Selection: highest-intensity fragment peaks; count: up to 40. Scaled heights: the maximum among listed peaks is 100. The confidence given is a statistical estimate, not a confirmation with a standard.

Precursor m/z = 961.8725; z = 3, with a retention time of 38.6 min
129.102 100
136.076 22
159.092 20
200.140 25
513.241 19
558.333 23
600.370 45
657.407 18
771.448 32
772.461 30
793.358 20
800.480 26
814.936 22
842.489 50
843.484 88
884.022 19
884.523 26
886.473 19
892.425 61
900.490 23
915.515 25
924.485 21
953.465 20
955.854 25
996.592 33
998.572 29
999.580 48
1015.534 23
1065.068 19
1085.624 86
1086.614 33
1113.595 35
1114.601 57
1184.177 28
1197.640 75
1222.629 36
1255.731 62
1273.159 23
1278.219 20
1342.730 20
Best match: AKEGMFEVPKPLSTLGIGIDSLPDKIK, probable
Chemical formula: C131H219N31O39S
Theoretical neutral mass: 2882.5827 Da
Share of listed intensity explained: 46%
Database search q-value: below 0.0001
Source protein: Flavin reductase domain protein FMN-binding protein (Celly_1001, F0RE68)
Species: Cellulophaga lytica
Neutral mass: 2882.596 Da
Peak labels:
600.37 y5
800.48 y7
915.52 y8
1085.62 y10
1255.73 y12
884.02 y17++
996.59 y19++
1184.18 y22++
1278.22 y24++
1342.73 y25++
200.14 b2
793.36 b7
892.43 b8
814.94 b15++
129.10 y1-H2O
955.85 prec-H2O+++
884.52 y17++ M+1
Apparently also in the isolation window: NGNQVFETVNYSNNWDGVANVNGVLR, 3+, precursor 960.80. Ions: b5 513.24, y5 558.33, y6 657.41, y7 771.45, y8 842.49, y10 998.57

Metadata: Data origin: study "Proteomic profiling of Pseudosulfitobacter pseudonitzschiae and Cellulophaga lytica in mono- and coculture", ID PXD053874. Organisms in this study: Cellulophaga lytica and Pseudosulfitobacter pseudonitzschiae. Sample details: material: cells from agar colonies; medium: RMAR agar (1.2% agar). Enzyme: trypsin. The peptide ions were fragmented by HCD; the mass spectrometer was Orbitrap Exploris 480.